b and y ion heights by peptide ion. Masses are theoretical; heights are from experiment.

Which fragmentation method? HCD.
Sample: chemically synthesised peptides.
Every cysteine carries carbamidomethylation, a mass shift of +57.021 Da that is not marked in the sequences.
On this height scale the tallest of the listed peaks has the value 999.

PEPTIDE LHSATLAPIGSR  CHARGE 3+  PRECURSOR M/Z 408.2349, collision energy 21
251.150 20 b(2)
265.158 999 y(5)(2+)
300.677 60 y(6)(2+)
312.179 20 b(6)(2+)
319.172 250 y(3)
347.698 40 b(7)(2+)
396.224 30 b(8)(2+)
409.219 10 b(4)
432.257 170 y(4)
510.267 100 b(5)
529.309 729 y(5)
600.346 40 y(6)
623.351 300 b(6)
694.388 250 b(7)

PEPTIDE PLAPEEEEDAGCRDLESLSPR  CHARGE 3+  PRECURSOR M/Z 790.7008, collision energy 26
211.144 230 b(2)
282.181 240 b(3)
559.320 20 y(5)
680.836 130 y(12)(2+)
738.349 20 y(13)(2+)
802.870 30 y(14)(2+)
867.392 40 y(15)(2+)
931.913 50 y(16)(2+)
996.434 50 y(17)(2+)
1010.431 20 b(9)
1044.961 999 y(18)(2+)
1080.479 450 y(19)(2+)
1081.468 70 b(10)
1137.021 90 y(20)(2+)

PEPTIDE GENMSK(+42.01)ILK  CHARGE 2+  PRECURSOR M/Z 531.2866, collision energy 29
147.113 300 y(1)
187.071 539 b(2)
260.197 240 y(2)
301.114 350 b(3)
373.281 140 y(3)
381.233 40 y(6)(2+)
432.155 30 b(4)
438.255 90 y(7)(2+)
543.386 200 y(4)
630.419 999 y(5)
689.292 20 b(6)
761.459 450 y(6)
802.376 30 b(7)
875.502 919 y(7)
915.460 10 b(8)

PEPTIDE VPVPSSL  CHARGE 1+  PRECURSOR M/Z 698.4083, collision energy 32
197.128 250 b(2)
219.134 90 y(2)
296.197 80 b(3)
306.166 70 y(3)
393.250 30 b(4)
403.219 999 y(4)
480.282 20 b(5)
502.287 40 y(5)
599.340 70 y(6)

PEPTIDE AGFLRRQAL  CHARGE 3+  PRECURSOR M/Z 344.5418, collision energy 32
129.066 79 b(2)
132.102 123 y(1)
203.139 56 y(2)
322.204 90 y(5)(2+)
351.214 34 b(6)(2+)
378.746 112 y(6)(2+)
415.243 34 b(7)(2+)
452.280 236 y(7)(2+)
480.791 999 y(8)(2+)
487.299 79 y(4)

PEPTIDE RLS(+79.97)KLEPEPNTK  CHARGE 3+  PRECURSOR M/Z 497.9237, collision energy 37
147.113 130 y(1)
248.160 180 y(2)
270.192 350 b(2)
339.689 10 b(5)(2+)
343.179 160 y(6)(2+)
362.203 70 y(3)
459.256 999 y(4)
565.286 40 b(4)
588.299 80 y(5)
685.352 430 y(6)
807.412 20 b(6)
814.394 30 y(7)

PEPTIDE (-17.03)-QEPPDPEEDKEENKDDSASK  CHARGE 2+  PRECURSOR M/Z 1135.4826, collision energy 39
147.113 440 y(1)
234.145 969 y(2)
241.082 180 b(2)
305.182 410 y(3)
338.135 739 b(3)
392.214 999 y(4)
507.241 639 y(5)
622.268 559 y(6)
747.831 150 y(13)(2+)
750.363 290 y(7)
812.353 150 y(14)(2+)
860.879 639 y(15)(2+)
864.406 430 y(8)
993.448 350 y(9)
1015.445 260 y(18)(2+)
1122.491 420 y(10)
1250.586 370 y(11)
1365.613 190 y(12)
1494.655 70 y(13)
1623.698 90 y(14)
1720.751 240 y(15)

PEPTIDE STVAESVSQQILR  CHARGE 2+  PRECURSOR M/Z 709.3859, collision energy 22
175.119 244 y(1)
189.087 78 b(2)
288.155 211 b(3)
288.203 278 y(2)
359.193 266 b(4)
401.287 133 y(3)
488.235 233 b(5)
529.346 189 y(4)
565.812 89 y(10)(2+)
575.267 111 b(6)
615.346 211 y(11)(2+)
657.404 189 y(5)
665.870 11 y(12)(2+)
674.336 100 b(7)
744.436 999 y(6)
761.368 44 b(8)
843.505 311 y(7)
889.426 33 b(9)
930.537 644 y(8)
1017.485 55 b(10)
1059.579 400 y(9)
1130.616 433 y(10)
1229.685 55 y(11)
1243.653 67 b(12)